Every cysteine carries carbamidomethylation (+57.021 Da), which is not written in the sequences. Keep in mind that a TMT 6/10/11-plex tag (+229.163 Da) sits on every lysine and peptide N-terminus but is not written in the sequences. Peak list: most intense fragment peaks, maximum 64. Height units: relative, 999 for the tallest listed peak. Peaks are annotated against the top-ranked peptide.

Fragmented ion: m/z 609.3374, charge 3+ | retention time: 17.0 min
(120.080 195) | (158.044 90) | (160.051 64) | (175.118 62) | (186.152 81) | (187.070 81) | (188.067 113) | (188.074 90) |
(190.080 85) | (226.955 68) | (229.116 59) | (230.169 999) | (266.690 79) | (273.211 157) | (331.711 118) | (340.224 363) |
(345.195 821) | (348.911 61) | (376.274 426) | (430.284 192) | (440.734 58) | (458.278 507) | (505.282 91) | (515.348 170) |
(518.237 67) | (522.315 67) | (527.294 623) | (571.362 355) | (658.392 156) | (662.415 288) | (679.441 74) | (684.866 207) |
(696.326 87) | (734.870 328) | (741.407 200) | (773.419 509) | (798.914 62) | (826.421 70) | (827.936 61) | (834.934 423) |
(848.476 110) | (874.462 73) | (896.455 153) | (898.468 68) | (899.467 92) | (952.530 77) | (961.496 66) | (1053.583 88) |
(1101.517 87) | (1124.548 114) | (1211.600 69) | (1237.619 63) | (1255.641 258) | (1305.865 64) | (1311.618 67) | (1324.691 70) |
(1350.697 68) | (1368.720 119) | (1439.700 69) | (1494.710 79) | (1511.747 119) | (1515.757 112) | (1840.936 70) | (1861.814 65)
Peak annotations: [(376.274, "y1 +K"), (266.690, "y2(2+) +R"), (679.441, "y3 +F"), (340.224, "y3(2+)"), (952.530, "y6 +SGE"), (1053.583, "y7 +T"), (527.294, "y7(2+)"), (1255.641, "y9 +SD"), (1368.720, "y10 +I"), (684.866, "y10(2+)"), (741.407, "y11(2+) +I"), (345.195, "b1 +D"), (458.278, "b2 +I"), (571.362, "b3 +I"), (658.392, "b4 +S"), (773.419, "b5 +D"), (874.462, "b6 +T"), (961.496, "b7 +S"), (515.348, "y2-NH3"), (662.415, "y3-NH3"), (331.711, "y3-NH3(2+)"), (848.476, "y5-NH3"), (1237.619, "y9-H2O"), (430.284, "a2"), (187.070, "internal GE"), (120.080, "immonium F"), (230.169, "cleaved tag")]
First choice: DIISDTSGEFRK
Match confidence: 99%
Other contenders: none found
Modifications: only the fixed ones | Mass error: -4.6 ppm | Bond coverage: 10 of 11

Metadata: The protease here was trypsin. Tandem mass spectra were obtained by HCD.